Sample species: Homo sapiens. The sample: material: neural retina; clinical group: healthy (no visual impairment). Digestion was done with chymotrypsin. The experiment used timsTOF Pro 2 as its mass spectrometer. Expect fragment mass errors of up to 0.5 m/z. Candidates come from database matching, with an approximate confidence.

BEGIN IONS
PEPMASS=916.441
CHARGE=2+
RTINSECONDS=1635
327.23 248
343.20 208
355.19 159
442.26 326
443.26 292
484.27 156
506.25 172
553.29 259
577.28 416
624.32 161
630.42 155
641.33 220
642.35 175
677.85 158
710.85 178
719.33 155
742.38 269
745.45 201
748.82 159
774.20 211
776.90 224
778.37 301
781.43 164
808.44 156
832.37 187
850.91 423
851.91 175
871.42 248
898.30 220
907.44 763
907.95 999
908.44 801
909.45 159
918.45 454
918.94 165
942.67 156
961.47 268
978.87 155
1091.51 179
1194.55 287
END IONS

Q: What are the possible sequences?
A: QVVDQATEAGQKAMDQL
Chance of being right: 99%

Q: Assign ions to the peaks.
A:
506.25	y4
577.28	y5
961.47	y9
327.23	b3
442.26	b4
641.33	b6
742.38	b7
871.42	b8
850.91	b16²⁺
553.29	b5-NH3
624.32	b6-NH3
907.44	p-H2O²⁺

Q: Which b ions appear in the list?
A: b3, b4, b6, b7, b8 and b16.

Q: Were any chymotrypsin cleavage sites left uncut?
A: No missed sites.

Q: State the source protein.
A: Adipogenesis regulatory factor (ADIRF, Q15847), residues 30 to 46.

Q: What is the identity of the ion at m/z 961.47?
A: Identity of m/z 961.47: y9 - the last 9 residues (AGQKAMDQL), charge 1+.